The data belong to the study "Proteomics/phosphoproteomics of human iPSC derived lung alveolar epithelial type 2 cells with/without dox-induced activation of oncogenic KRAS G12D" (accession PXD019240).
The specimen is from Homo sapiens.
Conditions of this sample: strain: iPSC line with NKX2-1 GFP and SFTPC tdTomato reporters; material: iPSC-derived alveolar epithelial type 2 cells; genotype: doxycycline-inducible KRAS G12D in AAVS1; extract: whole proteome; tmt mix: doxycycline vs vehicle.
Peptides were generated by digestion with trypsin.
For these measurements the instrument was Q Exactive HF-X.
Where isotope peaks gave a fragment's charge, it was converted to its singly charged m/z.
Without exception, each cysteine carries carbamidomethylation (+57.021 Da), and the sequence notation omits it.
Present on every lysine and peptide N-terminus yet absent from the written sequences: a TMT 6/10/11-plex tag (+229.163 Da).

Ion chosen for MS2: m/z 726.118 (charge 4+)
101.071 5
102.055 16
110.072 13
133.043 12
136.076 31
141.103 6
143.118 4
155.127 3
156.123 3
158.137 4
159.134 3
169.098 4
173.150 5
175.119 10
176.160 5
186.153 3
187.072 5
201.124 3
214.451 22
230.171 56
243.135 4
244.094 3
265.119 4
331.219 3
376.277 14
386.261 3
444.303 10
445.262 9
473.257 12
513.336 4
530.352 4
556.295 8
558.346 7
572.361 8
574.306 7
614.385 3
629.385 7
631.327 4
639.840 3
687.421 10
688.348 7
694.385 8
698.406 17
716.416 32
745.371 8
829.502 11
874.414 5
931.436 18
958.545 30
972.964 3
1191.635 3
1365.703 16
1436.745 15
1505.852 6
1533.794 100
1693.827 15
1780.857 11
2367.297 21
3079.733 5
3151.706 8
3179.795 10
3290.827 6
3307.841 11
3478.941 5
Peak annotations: y1 = 175.119, y8^2 = 639.840, y9 = 1365.703, y10 = 1436.745, y11 = 1533.794, y12 = 1693.827, y13 = 1780.857, b1 = 331.219, b2 = 444.303, b3 = 572.361, b4 = 629.385, b5 = 716.416, b6 = 829.502, b7 = 958.545, y7-17^2 = 574.306, y8-17^2 = 631.327, b5-18 = 698.406, int(PA-28) = 141.103, int(PA) = 169.098, int(SI) = 201.124, int(IE) = 243.135, int(NE) = 244.094, imm(Q) = 101.071, imm(E) = 102.055, imm(C(cam)) = 133.043, imm(Y) = 136.076, cleaved tag = 230.171
Interpretation: TIQGSIEYSCPASNECEITKR
Estimated confidence: very high
Elemental formula: C116[13C]8H203N31[15N]2O42S2
Bonds covered: 14 of 20
Stretches of unproven order: N14-K20